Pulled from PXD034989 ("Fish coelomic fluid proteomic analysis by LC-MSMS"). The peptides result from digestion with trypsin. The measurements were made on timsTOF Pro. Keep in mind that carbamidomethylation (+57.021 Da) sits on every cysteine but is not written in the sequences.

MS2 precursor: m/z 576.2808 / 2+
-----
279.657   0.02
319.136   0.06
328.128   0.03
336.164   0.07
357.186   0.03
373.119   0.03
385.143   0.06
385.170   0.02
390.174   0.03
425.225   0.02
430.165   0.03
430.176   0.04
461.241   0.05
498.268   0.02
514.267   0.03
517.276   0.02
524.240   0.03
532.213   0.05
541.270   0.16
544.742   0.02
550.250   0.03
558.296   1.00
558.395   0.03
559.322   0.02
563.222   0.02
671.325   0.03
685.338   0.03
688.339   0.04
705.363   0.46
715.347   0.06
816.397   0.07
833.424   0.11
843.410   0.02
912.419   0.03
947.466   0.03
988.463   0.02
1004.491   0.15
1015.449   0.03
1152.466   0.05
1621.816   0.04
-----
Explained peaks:
  279.657 y(5)++
  319.136 b(3)
  390.174 int NQF
  430.176 b(4)-NH3
  461.241 y(4)
  541.270 y(5)-NH3
  558.296 y(5)
  688.339 y(6)-NH3
  705.363 y(6)
  816.397 y(7)-NH3
  833.424 y(7)
  947.466 y(8)
  1004.491 y(9)
Likeliest peptide: FGNQFPNTAR
Probability correct: 99%
Other contenders: -
Mods: none; Calculated monoisotopic mass: 1150.5520 Da; Share of listed intensity explained: 72%; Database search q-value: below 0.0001; Precursor neutral mass: 1150.547 Da; Order not shown by the fragments: N7-R10